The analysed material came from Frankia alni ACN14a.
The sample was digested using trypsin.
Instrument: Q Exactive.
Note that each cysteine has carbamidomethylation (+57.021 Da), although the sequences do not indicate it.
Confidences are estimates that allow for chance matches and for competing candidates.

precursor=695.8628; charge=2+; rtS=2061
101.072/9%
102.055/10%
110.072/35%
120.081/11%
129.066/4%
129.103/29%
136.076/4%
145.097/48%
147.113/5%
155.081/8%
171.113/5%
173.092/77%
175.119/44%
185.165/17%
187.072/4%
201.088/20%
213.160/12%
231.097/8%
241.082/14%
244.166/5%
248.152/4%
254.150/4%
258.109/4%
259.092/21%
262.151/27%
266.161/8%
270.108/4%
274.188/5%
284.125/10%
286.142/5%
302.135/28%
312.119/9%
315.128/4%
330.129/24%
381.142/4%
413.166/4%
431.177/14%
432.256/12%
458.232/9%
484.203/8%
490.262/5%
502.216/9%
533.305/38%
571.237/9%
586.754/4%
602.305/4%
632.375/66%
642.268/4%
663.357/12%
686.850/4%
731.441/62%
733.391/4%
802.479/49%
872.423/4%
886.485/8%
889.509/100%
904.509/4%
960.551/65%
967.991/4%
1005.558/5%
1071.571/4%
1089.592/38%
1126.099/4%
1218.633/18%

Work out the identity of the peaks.
y1 = 175.119, y2 = 274.188, y4 = 432.256, y5 = 533.305, y6 = 632.375, y7 = 731.441, y8 = 802.479, y9 = 889.509, y10 = 960.551, y11 = 1089.592, y12 = 1218.633, b2 = 173.092, b3 = 302.135, b4 = 431.177, b5 = 502.216, y11-H2O = 1071.571, b2-H2O = 155.081, b3-H2O = 284.125, b4-H2O = 413.166, b5-H2O = 484.203, b6-H2O = 571.237, b7-H2O = 642.268, a2 = 145.097, prec-H2O²⁺ = 686.850, AV internal = 171.113, AE internal = 201.088, EE-CO internal = 231.097, EE-H2O internal = 241.082, EE internal = 259.092, AEE-H2O internal = 312.119, AEE internal = 330.129, imm E = 102.055

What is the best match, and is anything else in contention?
* TAEEASAVVTSAVR - 99%

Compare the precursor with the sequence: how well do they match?
By calculation the m/z is 695.8623, which means an error of +0.8 ppm.

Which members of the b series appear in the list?
b2, b3, b4 and b5.